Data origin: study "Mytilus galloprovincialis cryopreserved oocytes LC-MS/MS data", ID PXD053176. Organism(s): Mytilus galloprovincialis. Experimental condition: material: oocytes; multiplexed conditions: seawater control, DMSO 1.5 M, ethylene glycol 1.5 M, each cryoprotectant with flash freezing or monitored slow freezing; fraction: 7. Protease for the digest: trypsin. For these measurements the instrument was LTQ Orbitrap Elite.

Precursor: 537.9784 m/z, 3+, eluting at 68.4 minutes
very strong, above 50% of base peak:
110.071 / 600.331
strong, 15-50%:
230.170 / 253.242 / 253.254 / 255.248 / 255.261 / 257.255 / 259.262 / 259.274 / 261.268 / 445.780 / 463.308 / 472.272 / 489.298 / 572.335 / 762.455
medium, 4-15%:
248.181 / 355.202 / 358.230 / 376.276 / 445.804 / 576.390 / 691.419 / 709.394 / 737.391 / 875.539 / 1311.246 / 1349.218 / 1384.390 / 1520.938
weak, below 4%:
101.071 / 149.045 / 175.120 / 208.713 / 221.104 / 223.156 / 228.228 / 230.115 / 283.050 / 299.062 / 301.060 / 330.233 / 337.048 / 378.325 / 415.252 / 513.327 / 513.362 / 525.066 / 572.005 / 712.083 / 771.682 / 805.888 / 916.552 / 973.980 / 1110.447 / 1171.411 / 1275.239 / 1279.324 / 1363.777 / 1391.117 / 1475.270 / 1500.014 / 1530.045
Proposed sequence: [+229.1629]-QGGQHIADISK[+229.1629]
Chance of being right: 0.99
Mods: a TMT 6/10/11-plex tag on the N-terminus and a TMT 6/10/11-plex tag on K11; Chemical formula: C64[13C]8H120N18[15N]2O21; Calculated mass: 1610.9146 Da; Error: -0.8 ppm; Share of listed intensity explained: 50%; Protein match: Vitellogenin (MGAL_10B083961, A0A8B6F3S5); Position in protein: 1790-1800; Residues the ladder does not order: none
Ion assignments: 376.28 = y1, 463.31 = y2, 576.39 = y3, 691.42 = y4, 762.46 = y5, 875.54 = y6, 358.23 = b1, 415.25 = b2, 472.27 = b3, 600.33 = b4, 737.39 = b5, 223.16 = y2-H2O²⁺, 330.23 = a1, 572.34 = a4, 709.39 = a5, 101.07 = imm Q, 110.07 = imm H, 230.17 = tag ion